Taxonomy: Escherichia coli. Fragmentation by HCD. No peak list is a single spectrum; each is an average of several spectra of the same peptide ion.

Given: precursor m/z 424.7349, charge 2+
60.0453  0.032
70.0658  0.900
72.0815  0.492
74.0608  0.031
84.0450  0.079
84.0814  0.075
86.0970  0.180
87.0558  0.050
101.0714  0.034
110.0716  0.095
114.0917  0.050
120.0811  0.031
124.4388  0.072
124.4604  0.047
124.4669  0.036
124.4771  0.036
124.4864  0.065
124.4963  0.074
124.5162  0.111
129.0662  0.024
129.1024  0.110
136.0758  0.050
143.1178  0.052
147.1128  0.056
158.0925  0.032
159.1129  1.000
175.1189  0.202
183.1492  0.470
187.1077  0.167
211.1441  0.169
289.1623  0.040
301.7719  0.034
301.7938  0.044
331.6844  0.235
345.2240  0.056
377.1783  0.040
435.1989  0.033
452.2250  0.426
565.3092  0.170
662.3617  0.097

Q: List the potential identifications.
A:
* SVPLYNR | confident, 99%

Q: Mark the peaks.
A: 159.1129 = a2 | 70.0658 = P immonium | 72.0815 = V immonium | 183.1492 = internal PL-CO | 452.2250 = y3 | 331.6844 = y5++ | 175.1189 = y1 | 86.0970 = L/I immonium | 565.3092 = y4 | 211.1441 = internal PL | 187.1077 = b2 | 662.3617 = y5 | 136.0758 = Y immonium | 87.0558 = N immonium | 289.1623 = y2 | 435.1989 = y3-NH3 | 158.0925 = y1-NH3 | 60.0453 = a1

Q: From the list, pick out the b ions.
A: b2.

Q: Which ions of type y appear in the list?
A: y1, y2, y3, y4 and y5.

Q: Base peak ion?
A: It is a2 at m/z 159.1129: the first 2 residues (SV), charge 1+, minus CO.

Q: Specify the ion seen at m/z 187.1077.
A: The peak at m/z 187.1077 is b2: the first 2 residues (SV), charge 1+.